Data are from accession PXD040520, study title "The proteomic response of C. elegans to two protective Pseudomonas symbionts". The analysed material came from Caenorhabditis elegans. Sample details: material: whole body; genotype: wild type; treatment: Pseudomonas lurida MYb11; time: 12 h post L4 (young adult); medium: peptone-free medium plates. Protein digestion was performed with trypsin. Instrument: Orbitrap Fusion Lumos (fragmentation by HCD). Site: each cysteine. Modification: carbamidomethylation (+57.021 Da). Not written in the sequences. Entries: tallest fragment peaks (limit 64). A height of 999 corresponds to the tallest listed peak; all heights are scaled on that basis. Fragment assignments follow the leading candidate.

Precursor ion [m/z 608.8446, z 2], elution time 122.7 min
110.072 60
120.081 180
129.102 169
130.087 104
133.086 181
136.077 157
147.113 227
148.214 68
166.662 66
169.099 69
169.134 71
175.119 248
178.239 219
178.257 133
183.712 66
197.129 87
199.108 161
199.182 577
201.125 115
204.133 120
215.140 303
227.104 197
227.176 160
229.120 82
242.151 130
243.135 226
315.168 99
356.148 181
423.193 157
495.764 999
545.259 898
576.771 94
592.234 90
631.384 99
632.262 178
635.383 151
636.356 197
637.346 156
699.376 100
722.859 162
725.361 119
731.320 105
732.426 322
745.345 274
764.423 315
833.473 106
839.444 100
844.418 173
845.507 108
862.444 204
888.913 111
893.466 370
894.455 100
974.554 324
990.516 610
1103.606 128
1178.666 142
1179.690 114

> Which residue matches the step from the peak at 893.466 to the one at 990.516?
Gap: 97.050 | Match: proline (P) | Residue mass: 97.053

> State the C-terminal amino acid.
Lysine (K)

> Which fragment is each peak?
147.113 [y1], 635.383 [y5], 764.423 [y6], 893.466 [y7], 990.516 [y8], 495.764 [y8(2+)], 1103.606 [y9], 227.176 [b2], 129.102 [y1-H2O], 130.087 [y1-NH3], 199.182 [a2], 356.148 [internal PEE], 632.262 [internal PEEFE], 745.345 [internal PEEFEI], 120.081 [imm F]

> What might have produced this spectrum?
LLPEEFEIVK (confident, 99%)

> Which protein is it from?
Aspartate dehydrogenase domain-containing protein (CELE_F17C8.9, C0P278), residues 24 to 33.

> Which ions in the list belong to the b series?
b2.

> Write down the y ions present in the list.
y1, y5, y6, y7, y8 and y9.